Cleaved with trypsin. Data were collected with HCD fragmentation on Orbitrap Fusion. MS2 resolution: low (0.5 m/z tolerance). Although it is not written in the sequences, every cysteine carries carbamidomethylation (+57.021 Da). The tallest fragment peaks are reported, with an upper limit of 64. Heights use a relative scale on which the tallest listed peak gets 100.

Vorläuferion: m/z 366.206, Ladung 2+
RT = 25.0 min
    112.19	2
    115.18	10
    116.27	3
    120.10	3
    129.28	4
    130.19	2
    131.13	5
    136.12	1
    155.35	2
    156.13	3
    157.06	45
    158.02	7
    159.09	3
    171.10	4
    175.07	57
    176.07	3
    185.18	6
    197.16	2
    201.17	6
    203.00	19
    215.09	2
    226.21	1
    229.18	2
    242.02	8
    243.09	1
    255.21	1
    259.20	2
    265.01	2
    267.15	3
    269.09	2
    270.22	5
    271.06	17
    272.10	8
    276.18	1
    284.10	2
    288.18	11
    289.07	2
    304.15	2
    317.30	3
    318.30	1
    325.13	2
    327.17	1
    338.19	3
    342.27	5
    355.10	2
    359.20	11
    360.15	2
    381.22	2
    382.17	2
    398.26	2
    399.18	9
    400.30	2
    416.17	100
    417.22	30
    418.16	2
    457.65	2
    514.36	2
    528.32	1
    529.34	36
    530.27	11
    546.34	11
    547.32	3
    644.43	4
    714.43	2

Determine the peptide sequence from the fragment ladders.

The precursor sits at m/z 366.206 with charge 2+, so the neutral mass is 730.397 Da.

Take water plus a proton (19.018) as the start and read the y series from the C-terminus:
y2 288.18: +269.16 = possibly L/I + R
y3 359.20: +71.02 = A
y4 416.17: +56.97 = G
y5 529.34: +113.17 = L/I
y6 644.43: +115.09 = D
End of the y ladder to MH+: 86.97 = S

These singly charged ions give only part of the sequence: SDLGA[269.16]. Mass does not tell L from I, so L stands for either.

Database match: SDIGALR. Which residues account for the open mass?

Gap 269.16 -> LR (269.185)
Total: 730.397 Da calculated, 730.397 Da from the precursor.

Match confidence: confident
Fragment matches:
ion	m/z
y1-H2O	157.06
y1 or a2	175.07
b2	203.00
y2-H2O	270.22
y2-NH3	271.06
y2	288.18
y3-NH3	342.27
b4-H2O	355.10
y3	359.20
y3 isotope	360.15
y4-NH3	399.18
y4-NH3 isotope	400.30
y4	416.17
y4 isotope	417.22
y5	529.34
y5 isotope	530.27
y6	644.43